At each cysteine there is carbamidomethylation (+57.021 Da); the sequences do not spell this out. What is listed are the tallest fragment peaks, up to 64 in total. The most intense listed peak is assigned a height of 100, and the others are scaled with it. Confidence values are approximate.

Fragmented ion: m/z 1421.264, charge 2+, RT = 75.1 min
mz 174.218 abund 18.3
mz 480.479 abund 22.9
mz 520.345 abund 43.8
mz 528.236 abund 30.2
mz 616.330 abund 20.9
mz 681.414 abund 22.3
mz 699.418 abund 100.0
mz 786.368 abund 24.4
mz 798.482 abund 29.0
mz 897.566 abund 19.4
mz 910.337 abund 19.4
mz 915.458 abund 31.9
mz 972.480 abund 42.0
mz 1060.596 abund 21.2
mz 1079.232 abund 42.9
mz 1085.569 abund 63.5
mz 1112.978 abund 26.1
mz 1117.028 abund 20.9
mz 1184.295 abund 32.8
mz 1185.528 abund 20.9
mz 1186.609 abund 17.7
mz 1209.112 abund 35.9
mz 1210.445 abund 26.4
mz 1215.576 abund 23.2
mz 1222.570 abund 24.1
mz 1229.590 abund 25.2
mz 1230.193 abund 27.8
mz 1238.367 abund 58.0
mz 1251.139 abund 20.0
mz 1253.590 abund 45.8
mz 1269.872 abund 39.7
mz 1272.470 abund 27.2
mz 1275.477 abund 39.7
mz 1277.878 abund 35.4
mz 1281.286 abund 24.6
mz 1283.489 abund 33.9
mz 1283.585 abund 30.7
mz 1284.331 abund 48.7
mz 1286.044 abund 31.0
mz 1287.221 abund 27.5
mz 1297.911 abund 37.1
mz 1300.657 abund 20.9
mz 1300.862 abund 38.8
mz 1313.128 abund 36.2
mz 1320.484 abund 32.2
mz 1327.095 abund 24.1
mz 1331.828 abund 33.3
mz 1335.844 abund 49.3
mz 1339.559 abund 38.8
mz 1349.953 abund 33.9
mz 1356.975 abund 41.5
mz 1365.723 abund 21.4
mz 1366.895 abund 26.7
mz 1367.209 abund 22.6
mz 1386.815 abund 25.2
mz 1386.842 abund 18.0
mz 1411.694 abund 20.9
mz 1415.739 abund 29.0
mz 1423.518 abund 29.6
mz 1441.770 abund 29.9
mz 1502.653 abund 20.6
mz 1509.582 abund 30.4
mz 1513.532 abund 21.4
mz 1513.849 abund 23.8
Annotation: none
ID: unidentified
Observed mass: 2840.513 Da

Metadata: This one is from Homo sapiens. Conditions of this sample: strain: FreeStyle 293-F; material: cells; treatment: glucagon (1-29); dose: 1 µM; time: 10 min. The digesting enzyme was trypsin.